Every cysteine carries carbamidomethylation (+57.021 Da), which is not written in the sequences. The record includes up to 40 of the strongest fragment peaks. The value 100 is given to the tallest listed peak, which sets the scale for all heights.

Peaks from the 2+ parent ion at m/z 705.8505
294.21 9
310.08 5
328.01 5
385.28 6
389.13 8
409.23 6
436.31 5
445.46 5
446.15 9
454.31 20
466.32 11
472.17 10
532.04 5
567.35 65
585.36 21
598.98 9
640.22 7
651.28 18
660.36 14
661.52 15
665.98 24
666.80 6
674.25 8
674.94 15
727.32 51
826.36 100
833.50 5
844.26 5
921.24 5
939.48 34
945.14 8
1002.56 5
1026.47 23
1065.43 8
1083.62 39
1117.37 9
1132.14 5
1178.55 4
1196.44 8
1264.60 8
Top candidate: (+26)-TSLGSIVCTGDFK (85%); alternatively none of these (15%)
Mods: an acetaldehyde adduct on the N-terminus | Matched intensity: 70% | Backbone bonds with an ion: 11 of 12 | Protein match: Ribonuclease J2 (rnjB, O31760) | Location: 154-166 | Organism: Bacillus subtilis
Peak labels:
- y2, 294.21
- b3-H2O, 310.08
- b4, 385.28
- y3, 409.23
- b5-H2O, 454.31
- y4, 466.32
- b5, 472.17
- y5, 567.35
- b6, 585.36
- y11++, 598.98
- y6, 727.32
- y7, 826.36
- y8, 939.48
- b10, 1002.56
- y9, 1026.47
- y10-H2O, 1065.43
- y10, 1083.62
- y11-H2O, 1178.55
- b12, 1264.60

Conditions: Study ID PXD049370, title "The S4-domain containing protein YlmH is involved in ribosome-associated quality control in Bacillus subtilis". Biological source: Bacillus subtilis subsp. subtilis str. 168. The sample: strain: 168; material: cells; medium: LB; extract: anti-FLAG affinity pull-down, in-gel tryptic digest. Proteins were subjected to digestion with trypsin. Spectra from Q Exactive Plus. Fragment tolerance: 0.5 m/z.